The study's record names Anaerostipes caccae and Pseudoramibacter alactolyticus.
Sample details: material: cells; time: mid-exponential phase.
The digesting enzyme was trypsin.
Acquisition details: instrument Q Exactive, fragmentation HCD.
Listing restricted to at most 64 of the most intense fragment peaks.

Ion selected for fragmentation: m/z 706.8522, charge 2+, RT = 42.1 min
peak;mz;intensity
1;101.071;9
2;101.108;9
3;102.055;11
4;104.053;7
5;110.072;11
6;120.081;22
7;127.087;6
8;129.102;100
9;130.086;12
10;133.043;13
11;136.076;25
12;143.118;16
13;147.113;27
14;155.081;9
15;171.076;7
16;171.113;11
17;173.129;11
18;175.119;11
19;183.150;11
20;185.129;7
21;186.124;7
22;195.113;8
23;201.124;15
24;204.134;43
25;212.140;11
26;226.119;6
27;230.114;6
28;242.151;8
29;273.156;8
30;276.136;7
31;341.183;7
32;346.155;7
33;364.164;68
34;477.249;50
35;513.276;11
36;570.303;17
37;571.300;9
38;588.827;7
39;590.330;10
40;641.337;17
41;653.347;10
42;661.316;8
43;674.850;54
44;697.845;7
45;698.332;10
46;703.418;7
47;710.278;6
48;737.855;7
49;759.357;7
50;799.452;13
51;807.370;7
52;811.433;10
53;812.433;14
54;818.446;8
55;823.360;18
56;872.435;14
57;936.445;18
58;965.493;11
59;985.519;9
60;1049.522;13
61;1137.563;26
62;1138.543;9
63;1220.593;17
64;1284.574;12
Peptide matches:
#1 KM[Oxidation]GDFDLILC[Carbamidomethyl]GK [confident]
Formula: C61H101N15O19S2
Theoretical neutral mass: 1411.6840 Da
Matched intensity: 62%
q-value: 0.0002
From protein: Electron transfer flavoprotein small subunit (ANACAC_01351, B0MCQ9)
Position in protein: 131-142
Species: Anaerostipes caccae
Order not shown by the fragments: G3-D4
Ion assignments:
- 101.108: a1+
- 104.053: Imm-M
- 120.081: Imm-F
- 129.102: y1-H2O+
- 130.086: y1-NH3+
- 133.043: Imm-C(cam)
- 147.113: y1+
- 186.124: y2-H2O+
- 204.134: y2+
- 212.140: b2-CH4SO+
- 276.136: b2+
- 346.155: y3-H2O+
- 364.164: y3+
- 477.249: y4+
- 590.330: y5+
- 674.850: parent-CH4SO++
- 697.845: parent-H2O++
- 698.332: parent-NH3++
- 703.418: y6+
- 710.278: b6+
- 818.446: y7+
- 823.360: b7+
- 936.445: b8+
- 965.493: y8+
- 1049.522: b9+
- 1137.563: y10+
- 1220.593: y11-CH4SO+
- 1284.574: y11+